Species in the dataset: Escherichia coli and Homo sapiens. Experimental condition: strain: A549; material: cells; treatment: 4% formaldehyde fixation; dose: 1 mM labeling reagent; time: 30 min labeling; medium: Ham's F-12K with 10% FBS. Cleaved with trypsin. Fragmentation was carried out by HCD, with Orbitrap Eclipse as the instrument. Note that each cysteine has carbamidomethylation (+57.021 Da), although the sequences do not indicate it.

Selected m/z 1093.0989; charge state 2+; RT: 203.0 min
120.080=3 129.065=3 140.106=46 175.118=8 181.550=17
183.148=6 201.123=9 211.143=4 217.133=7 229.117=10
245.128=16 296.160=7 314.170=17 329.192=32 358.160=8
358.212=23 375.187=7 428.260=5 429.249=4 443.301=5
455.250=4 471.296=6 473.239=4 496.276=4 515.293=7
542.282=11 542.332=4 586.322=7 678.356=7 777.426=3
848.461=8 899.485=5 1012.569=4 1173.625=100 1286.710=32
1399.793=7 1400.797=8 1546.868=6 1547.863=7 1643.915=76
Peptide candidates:
#1 DLEK[Propionyl]PFLLPVEAVYSVPGR: highly likely
PTMs: propionylation on K4 | Molecular formula: C103H161N23O29 | Mass error: +0.1 ppm | Share of listed intensity explained: 83% | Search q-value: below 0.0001 | Protein: Elongation factor Tu, mitochondrial (TUFM, P49411) | Species: Homo sapiens
Annotated peaks: y1 +R at 175.118 | y3 +PG at 329.192 | y4 +V at 428.260 | y5 +S at 515.293 | y6 +Y at 678.356 | y7 +V at 777.426 | y8 +A at 848.461 | y11 +PVE at 1173.625 | y12 +L at 1286.710 | y13 +L at 1399.793 | y14 +F at 1546.868 | y15 +P at 1643.915 | b2 +DL at 229.117 | b3 +E at 358.160 | b4 +K[Propionyl] at 542.282 | b7 +PFL at 899.485 | b8 +L at 1012.569 | a2 at 201.123 | int LP-CO at 183.148 | int LP at 211.143 | int PF-CO at 217.133 | int PF at 245.128 | int EK[Propionyl]-H2O at 296.160 | int EK[Propionyl] at 314.170 | int PFL at 358.212 | int K[Propionyl]PF at 429.249 | int PFLL at 471.296 | int PVEAV at 496.276 | int K[Propionyl]PFL at 542.332 | Imm-F at 120.080 | y13 13C at 1400.797 | y14 13C at 1547.863